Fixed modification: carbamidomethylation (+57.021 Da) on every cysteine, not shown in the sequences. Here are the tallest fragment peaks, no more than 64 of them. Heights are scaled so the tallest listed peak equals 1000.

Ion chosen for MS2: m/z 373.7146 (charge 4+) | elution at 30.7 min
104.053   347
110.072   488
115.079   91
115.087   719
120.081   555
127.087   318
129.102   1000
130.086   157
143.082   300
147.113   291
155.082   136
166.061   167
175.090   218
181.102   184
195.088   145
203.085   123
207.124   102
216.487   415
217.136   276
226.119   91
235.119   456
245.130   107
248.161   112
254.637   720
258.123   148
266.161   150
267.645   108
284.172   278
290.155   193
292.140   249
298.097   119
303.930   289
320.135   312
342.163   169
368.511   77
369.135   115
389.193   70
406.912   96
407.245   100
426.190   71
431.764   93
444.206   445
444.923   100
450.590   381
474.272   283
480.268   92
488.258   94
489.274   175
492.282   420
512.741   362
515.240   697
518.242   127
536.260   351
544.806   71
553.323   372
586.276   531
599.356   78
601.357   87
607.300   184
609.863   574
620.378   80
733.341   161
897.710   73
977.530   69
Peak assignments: 147.11 = y(1)+; 248.16 = y(2)+; 492.28 = y(4)+; 620.38 = y(5)+; 431.76 = y(7)++; 489.27 = y(8)++; 553.32 = y(9)++; 609.86 = y(10)++; 406.91 = y(10)+++; 450.59 = y(11)+++; 474.27 = y(12)+++; 143.08 = b(2)+; 129.10 = y(1)-H2O+; 130.09 = y(1)-NH3+; 480.27 = y(8)-H2O++; 544.81 = y(9)-NH3++; 601.36 = y(10)-NH3++; 115.09 = a(2)+; 488.26 = int MLKD; 104.05 = imm M; 120.08 = imm F; 407.25 = y(10)+++ isotope
Candidate: AAMLKDNKKPFTK [99%]
Mods: none
Chemical formula: C67H114N18O18S
Monoisotopic mass: 1490.8279 Da
Intensity explained: 40%
Bonds covered: 10 of 12
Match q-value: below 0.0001
Protein: Short-chain specific acyl-CoA dehydrogenase, mitochondrial (Acads, Q07417)
Position in protein: 331-343
Taxon: Mus musculus
Measured neutral mass: 1490.829 Da
Residues the ladder does not order: N7-K8, P10-F11

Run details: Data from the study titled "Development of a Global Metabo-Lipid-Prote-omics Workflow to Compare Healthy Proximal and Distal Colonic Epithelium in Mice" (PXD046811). The sample comes from Mus musculus. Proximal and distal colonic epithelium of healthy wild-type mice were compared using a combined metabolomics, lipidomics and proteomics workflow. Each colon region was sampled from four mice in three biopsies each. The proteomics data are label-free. Recorded for this sample: genotype: wild type; health: healthy. The peptides come from proteins digested with trypsin. Instrument: Q Exactive HF-X, HCD.